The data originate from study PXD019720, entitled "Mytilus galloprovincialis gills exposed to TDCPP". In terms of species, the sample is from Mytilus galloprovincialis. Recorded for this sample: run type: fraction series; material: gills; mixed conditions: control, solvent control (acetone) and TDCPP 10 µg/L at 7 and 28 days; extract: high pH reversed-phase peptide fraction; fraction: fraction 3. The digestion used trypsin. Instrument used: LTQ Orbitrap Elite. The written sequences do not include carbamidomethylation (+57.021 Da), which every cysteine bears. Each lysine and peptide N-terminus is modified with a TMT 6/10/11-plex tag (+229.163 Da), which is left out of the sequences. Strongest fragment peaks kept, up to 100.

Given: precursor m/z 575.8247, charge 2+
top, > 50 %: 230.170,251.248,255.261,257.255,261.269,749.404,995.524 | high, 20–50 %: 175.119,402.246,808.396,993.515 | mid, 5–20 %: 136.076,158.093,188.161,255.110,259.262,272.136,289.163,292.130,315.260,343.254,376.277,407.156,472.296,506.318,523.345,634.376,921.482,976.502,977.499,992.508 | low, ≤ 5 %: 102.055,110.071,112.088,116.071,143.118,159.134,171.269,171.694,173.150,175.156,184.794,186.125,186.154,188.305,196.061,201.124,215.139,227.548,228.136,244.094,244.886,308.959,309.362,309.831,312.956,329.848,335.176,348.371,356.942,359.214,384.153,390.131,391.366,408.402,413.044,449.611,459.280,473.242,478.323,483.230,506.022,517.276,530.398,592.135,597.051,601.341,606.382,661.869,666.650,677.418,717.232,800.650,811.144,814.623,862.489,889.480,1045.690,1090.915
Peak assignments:
112.088: Imm-R-NH3
136.076: Imm-Y
158.093: y(1)-NH3
175.119: y(1)
230.170: whole tag
272.136: y(2)-NH3
289.163: y(2)
315.260: a(1)
343.254: b(1)
402.246: y(3)
407.156: internal YQD
478.323: a(2)
506.318: b(2)
517.276: y(4)
606.382: a(3)
634.376: b(3)
749.404: b(4)
808.396: y(6)
862.489: b(5)
Assignment: IYQDINR
Probability correct: 99%
Modifications: only the fixed ones; Formula: C48[13C]4H84N13[15N]O15; Matched intensity: 37%; Backbone bonds with an ion: 6 of 6; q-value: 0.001; Precursor neutral mass: 1149.635 Da; Residues whose order the peaks leave open: none